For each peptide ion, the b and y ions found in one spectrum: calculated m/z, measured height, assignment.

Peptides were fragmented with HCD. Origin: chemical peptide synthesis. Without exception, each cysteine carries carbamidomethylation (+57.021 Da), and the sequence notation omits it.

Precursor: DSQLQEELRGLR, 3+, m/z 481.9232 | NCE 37
175.1190 31 y1
203.0663 13 b2
307.7085 39 y5(2+)
331.1248 5 b3
345.2245 20 y3
372.2298 21 y6(2+)
436.7511 31 y7(2+)
500.7803 73 y8(2+)
557.3224 100 y9(2+)
614.4097 2 y5
621.3517 29 y10(2+)
664.8677 3 y11(2+)
743.4523 1 y6
872.4948 2 y7

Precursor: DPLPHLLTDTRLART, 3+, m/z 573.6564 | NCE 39
120.0655 2 y1
213.0870 35 b2
276.1666 1 y2
308.6981 47 y5(2+)
326.1711 6 b3
347.2037 3 y3
359.2219 100 y6(2+)
416.7354 1 y7(2+)
460.2878 6 y4
467.2592 2 y8(2+)
523.8013 11 y9(2+)
580.3433 22 y10(2+)
616.3889 1 y5
648.8727 13 y11(2+)
697.3992 31 y12(2+)
717.4366 3 y6
753.9412 2 y13(2+)

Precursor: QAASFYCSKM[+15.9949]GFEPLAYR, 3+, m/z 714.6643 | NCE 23
136.0737 11 imm(Y)
175.1190 8 y1
200.1030 31 b2
271.1401 16 b3
310.1818 33 y5(2+)
338.1823 5 y2
358.1721 9 b4
409.2194 6 y3
505.2405 2 b5
522.3035 3 y4
550.2657 9 y9(2+)
614.3132 9 y10(2+)
619.3562 100 y5
657.8292 21 y11(2+)
668.3038 3 b6
737.8445 53 y12(2+)
748.3988 33 y6
762.3183 7 b13(2+)
819.3762 90 y13(2+)
892.9104 35 y14(2+)
895.4672 2 y7
936.4264 46 y15(2+)
952.4887 12 y8
971.9449 60 y16(2+)
1007.4635 12 y17(2+)
1099.5240 6 y9

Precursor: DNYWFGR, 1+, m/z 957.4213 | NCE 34
175.1190 29 y1
230.0771 67 b2
232.1404 10 y2
379.2088 13 y3
393.1405 79 b3
565.2881 9 y4
579.2198 20 b4
726.2882 5 b5
728.3515 7 y5
842.3944 100 y6

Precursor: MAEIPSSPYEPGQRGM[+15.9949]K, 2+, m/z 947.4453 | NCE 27
203.0849 14 b2
332.1275 88 b3
445.2115 21 b4
589.7848 5 y10(2+)
633.3008 7 y11(2+)
716.3284 7 b7
725.3432 100 y13(2+)
772.3641 2 b14(2+)
781.8852 21 y14(2+)
789.4036 37 y7
846.4065 5 y15(2+)
918.4462 7 y8
1105.4871 7 b10
1178.5623 30 y10
1265.5942 7 y11
1352.6263 5 y12
1449.6791 77 y13

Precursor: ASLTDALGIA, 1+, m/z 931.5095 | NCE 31
373.2082 52 b4
488.2351 62 b5
559.2722 90 b6
672.3563 36 b7
729.3777 100 b8
842.4618 36 b9

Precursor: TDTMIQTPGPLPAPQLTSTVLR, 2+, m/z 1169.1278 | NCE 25
175.1190 5 y1
288.2030 4 y2
318.1296 3 b3
387.2714 2 y3
449.1701 9 b4
488.3191 2 y4
562.2542 17 b5
575.3511 4 y5
676.3988 4 y6
690.3127 12 b6
773.9512 36 y15(2+)
789.4828 2 y7
791.3604 44 b7
824.4750 18 y16(2+)
888.4131 1 b8
888.5043 10 y17(2+)
945.0464 4 y18(2+)
945.4346 3 b9
1010.5666 1 y19(2+)
1014.5942 20 y9
1155.5714 11 b11
1182.6841 37 y11
1323.6613 5 b13
1392.8209 9 y13
1449.8424 6 y14
1546.8951 100 y15
1647.9429 15 y16
1776.0015 6 y17

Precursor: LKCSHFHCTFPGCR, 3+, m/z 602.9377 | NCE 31
175.1190 7 y1
242.1863 12 b2
245.1156 5 y4(2+)
392.1711 4 y3
402.2169 5 b3
449.1889 1 y7(2+)
455.7213 10 b7(2+)
489.2238 56 y4
517.7184 12 y8(2+)
535.7366 6 b8(2+)
586.2604 5 b9(2+)
591.2526 6 y9(2+)
626.3079 2 b5
636.2922 14 y5
659.7946 21 b10(2+)
703.2980 14 y11(2+)
737.3399 23 y6
773.3763 4 b6
783.3134 100 y12(2+)
847.3608 15 y13(2+)
897.3705 26 y7
910.4352 2 b7
1034.4294 17 y8
1181.4979 10 y9

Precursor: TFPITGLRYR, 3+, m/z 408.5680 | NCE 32
175.1190 5 y1
249.1234 4 b2
332.6981 2 y5(2+)
338.1823 2 y2
383.2219 20 y6(2+)
439.7640 25 y7(2+)
488.2903 100 y8(2+)
561.8246 2 y9(2+)
664.3889 2 y5
765.4366 7 y6
878.5207 2 y7

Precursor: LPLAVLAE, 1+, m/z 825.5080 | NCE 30
211.1441 8 b2
324.2282 6 b3
332.1816 3 y3
395.2653 28 b4
431.2500 3 y4
494.3337 100 b5
502.2871 5 y5
607.4178 77 b6
678.4549 48 b7
712.4240 5 y7

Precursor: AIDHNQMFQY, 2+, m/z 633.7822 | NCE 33
182.0812 40 y1
185.1284 3 b2
276.1323 28 b5(2+)
310.1397 14 y2
340.1616 10 b6(2+)
405.6818 4 b7(2+)
437.2143 16 b4
457.2082 3 y3
479.2160 1 b8(2+)
551.2573 28 b5
679.3158 100 b6
810.3563 90 b7
957.4247 29 b8
1085.4833 7 b9

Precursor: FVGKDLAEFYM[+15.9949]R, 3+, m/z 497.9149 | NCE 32
175.1190 35 y1
243.1125 12 y3(2+)
247.1441 42 b2
316.6467 12 y4(2+)
322.1544 40 y2
432.2605 2 b4
485.2177 98 y3
547.2875 13 b5
594.7896 16 y9(2+)
623.3002 64 y10(2+)
632.2861 100 y4
660.3715 23 b6
672.8345 20 y11(2+)
731.4086 22 b7
761.3287 82 y5
832.3658 70 y6
860.4512 23 b8
945.4499 34 y7
1060.4768 57 y8